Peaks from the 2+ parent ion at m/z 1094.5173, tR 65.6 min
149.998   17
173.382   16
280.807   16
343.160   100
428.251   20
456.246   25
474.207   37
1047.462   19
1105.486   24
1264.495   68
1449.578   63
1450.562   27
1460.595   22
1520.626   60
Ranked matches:
1. DLGGIVLANAC[Carbamidomethyl]GPC[Carbamidomethyl]IGQW[Oxidation]DR (0.35)
Annotated peaks:
- 1047.462: y(8)
- 1264.495: y(10)
- 1449.578: y(12)
- 1520.626: y(13)
- 343.160: b(4)
- 456.246: b(5)
- 474.207: y(3)-18

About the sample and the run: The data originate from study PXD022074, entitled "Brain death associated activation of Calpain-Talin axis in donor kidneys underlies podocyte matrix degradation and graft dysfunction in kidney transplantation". The material is from Homo sapiens. Sample conditions: run type: fraction series; material: kidney cortex biopsy, pooled; fraction: gel slice 09. Peptides were generated by digestion with trypsin. Data acquired on Q Exactive HF.